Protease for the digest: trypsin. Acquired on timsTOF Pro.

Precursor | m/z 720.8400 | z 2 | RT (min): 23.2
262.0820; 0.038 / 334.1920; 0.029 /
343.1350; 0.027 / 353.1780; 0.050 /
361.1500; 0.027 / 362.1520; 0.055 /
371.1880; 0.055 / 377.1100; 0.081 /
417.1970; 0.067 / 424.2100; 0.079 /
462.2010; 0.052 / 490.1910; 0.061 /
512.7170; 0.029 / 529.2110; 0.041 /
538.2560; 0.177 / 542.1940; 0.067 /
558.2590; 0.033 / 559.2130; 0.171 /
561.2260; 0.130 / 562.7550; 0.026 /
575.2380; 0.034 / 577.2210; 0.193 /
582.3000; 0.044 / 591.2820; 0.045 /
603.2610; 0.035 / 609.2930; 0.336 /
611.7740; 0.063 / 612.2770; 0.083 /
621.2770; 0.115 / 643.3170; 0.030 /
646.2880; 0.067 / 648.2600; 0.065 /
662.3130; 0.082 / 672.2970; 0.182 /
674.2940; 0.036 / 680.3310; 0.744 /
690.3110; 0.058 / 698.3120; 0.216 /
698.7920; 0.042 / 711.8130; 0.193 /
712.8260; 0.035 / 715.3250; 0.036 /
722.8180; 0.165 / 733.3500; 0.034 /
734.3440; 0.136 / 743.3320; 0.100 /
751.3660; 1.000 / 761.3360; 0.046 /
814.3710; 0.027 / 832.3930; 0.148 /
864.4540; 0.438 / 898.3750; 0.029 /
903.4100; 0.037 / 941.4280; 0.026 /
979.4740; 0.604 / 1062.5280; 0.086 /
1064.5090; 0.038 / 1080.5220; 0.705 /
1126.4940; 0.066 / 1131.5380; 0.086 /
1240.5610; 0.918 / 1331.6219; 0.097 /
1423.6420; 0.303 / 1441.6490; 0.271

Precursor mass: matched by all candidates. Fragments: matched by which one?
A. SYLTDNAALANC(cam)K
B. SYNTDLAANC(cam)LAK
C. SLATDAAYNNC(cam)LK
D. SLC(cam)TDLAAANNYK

The answer is D, SLC(cam)TDLAAANNYK. Count of matched b and y ions: 0 for A, 0 for B, 1 for C and 15 for D.

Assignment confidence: 0.99
Marked peaks:
  424.21 y3
  538.26 y4
  609.29 y5
  680.33 y6
  751.37 y7
  864.45 y8
  979.47 y9
  1080.52 y10
  1240.56 y11
  361.15 b3
  462.20 b4
  577.22 b5
  690.31 b6
  761.34 b7
  832.39 b8
  903.41 b9
  734.34 y7-NH3
  1062.53 y10-H2O
  611.77 y11-H2O^2+
  612.28 y11-NH3^2+
  343.14 b3-H2O
  559.21 b5-H2O
  672.30 b6-H2O
  743.33 b7-H2O
  814.37 b8-H2O
  662.31 a6
  733.35 a7
  262.08 C(cam)T internal
  371.19 DLAA internal
  377.11 C(cam)TD internal
  490.19 LC(cam)TD internal